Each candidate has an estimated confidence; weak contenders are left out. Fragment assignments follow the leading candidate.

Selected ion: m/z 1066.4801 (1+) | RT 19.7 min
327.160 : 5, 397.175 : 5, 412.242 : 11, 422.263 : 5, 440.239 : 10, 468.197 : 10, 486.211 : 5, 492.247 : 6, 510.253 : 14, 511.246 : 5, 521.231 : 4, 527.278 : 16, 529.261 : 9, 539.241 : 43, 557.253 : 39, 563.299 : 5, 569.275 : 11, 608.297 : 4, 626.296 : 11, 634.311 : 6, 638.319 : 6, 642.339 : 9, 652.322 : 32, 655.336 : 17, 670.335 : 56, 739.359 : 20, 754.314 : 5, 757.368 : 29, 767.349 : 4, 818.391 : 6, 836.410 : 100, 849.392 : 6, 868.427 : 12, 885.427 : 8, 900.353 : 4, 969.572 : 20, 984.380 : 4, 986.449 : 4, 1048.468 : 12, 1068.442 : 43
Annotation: y4 at 510.253 | y7 +TGA at 739.359 | y8 +P at 836.410 | b6 at 557.253 | b7 +I at 670.335 | b8 +S at 757.368 | b9 +Q at 885.427 | y4-18 at 492.247 | b6-18 at 539.241 | b7-18 at 652.322 | a6 at 529.261 | a7 at 642.339 | PTGA internal at 327.160 | PTGAIS internal at 527.278
Peptide: ETPTGAISQY
Certainty: good
Molecular formula: C46H71N11O18
Monoisotopic mass: 1065.4979 Da
Error: -23.5 ppm
Bond coverage: 6 of 9
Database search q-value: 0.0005
Organism: Homo sapiens
Residues the ladder does not order: E1-T2, T4-A6

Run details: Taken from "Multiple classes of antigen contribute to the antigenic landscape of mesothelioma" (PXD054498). Sample source (organism): Homo sapiens. Sample details: material: pleural effusion cells; clinical group: epithelioid malignant pleural mesothelioma; extract: HLA class I peptides (W6/32 immunoprecipitation). Protease: none. The data come from Bruker Daltonics timsTOF series.